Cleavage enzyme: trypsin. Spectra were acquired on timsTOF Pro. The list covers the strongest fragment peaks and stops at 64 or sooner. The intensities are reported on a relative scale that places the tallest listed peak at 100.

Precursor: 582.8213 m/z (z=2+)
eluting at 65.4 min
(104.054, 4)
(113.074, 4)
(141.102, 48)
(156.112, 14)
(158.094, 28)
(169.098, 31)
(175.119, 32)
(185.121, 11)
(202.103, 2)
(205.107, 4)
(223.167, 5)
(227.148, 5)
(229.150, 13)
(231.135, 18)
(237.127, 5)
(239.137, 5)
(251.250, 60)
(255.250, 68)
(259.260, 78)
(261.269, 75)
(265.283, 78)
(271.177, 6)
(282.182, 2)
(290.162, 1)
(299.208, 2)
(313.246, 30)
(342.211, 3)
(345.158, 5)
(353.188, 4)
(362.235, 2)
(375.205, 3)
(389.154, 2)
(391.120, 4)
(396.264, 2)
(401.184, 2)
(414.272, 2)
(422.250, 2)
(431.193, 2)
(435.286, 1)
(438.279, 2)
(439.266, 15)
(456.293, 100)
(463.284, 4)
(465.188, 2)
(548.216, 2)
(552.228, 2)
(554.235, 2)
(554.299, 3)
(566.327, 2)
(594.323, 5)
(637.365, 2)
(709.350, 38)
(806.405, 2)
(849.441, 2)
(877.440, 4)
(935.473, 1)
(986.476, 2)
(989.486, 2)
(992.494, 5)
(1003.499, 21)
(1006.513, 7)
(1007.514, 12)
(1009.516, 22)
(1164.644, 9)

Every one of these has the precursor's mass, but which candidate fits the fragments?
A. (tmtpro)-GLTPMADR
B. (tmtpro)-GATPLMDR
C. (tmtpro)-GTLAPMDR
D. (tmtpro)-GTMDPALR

Candidate D. b and y ion matches: 2 for A, 2 for B, 3 for C and 8 for D.

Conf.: 0.99
Assigned peaks: 175.119 is y1 | 456.293 is y4 | 362.235 is b1 | 463.284 is b2 | 594.323 is b3 | 709.350 is b4 | 806.405 is b5 | 877.440 is b6 | 158.094 is y1-NH3 | 271.177 is y2-NH3 | 342.211 is y3-NH3 | 438.279 is y4-H2O | 439.266 is y4-NH3 | 554.299 is y5-NH3 | 435.286 is a2 | 566.327 is a3 | 849.441 is a6 | 1164.644 is parent | 282.182 is PAL internal | 104.054 is imm(M)